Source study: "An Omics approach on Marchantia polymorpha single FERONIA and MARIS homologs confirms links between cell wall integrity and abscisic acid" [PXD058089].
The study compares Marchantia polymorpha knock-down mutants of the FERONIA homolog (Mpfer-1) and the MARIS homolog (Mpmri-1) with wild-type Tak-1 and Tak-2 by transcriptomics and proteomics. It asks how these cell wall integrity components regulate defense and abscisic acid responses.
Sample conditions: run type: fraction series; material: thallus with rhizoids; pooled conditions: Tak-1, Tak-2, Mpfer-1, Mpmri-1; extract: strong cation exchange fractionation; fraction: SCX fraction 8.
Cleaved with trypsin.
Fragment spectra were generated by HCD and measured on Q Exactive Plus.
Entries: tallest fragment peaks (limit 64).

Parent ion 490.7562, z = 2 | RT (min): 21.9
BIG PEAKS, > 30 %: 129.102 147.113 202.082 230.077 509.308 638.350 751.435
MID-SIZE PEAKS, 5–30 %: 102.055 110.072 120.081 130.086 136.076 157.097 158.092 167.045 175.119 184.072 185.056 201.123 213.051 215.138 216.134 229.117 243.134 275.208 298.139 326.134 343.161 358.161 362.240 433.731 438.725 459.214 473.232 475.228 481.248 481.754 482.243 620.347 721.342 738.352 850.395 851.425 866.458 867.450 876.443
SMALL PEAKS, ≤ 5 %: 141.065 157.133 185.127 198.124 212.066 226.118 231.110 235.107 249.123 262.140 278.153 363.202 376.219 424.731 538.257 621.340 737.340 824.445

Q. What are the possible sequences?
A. NDLEFSKK [near certain]

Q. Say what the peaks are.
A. 147.113 (y1), 275.208 (y2), 362.240 (y3), 509.308 (y4), 638.350 (y5), 751.435 (y6), 376.219 (y6²⁺), 866.458 (y7), 433.731 (y7²⁺), 230.077 (b2), 343.161 (b3), 129.102 (y1-H2O), 130.086 (y1-NH3), 424.731 (y7-H2O²⁺), 212.066 (b2-H2O), 213.051 (b2-NH3), 326.134 (b3-NH3), 202.082 (a2), 481.754 (prec-H2O²⁺), 482.243 (prec-NH3²⁺), 198.124 (internal SK-H2O), 201.123 (internal DL-CO), 215.138 (internal LE-CO), 216.134 (internal SK), 229.117 (internal DL), 235.107 (internal FS), 243.134 (internal LE), 358.161 (internal DLE), 363.202 (internal FSK), 102.055 (Imm-E), 120.081 (Imm-F)

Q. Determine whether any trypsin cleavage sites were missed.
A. The missed-cleavage count is 1, with no cut after K7.